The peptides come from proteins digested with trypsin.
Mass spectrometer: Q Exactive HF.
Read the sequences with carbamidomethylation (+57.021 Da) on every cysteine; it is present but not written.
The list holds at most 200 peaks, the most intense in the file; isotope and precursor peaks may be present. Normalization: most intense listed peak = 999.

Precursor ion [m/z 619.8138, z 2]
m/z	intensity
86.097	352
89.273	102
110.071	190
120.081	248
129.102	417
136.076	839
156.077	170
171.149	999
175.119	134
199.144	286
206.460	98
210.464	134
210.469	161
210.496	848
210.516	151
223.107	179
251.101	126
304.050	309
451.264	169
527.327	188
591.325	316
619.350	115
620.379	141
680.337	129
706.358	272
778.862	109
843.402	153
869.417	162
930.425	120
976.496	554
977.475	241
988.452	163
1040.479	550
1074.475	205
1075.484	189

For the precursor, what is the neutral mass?
Take the m/z, subtract 1.00728, multiply what remains by 2, and you get 1237.613 Da.

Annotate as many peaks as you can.
imm L/I = 86.097 | imm Y = 136.076 | a2 = 171.149 | y1 = 175.119 | b2 = 199.144 | y5-CH4SO = 527.327 | y5 = 591.325 | y6 = 706.358 | y7 = 869.417 | y9 = 1040.479

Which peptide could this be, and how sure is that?
1. VVGNYDGLM(+15.99)VR	almost certain, 99%

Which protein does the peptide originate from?
D-3-phosphoglycerate dehydrogenase (TGME49_239820, A0A125YMY9), residues 52 to 62.

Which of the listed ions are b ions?
b2.

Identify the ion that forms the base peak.
The ion at m/z 171.149 is a2, corresponding to the first 2 residues (VV), charge 1+, minus CO.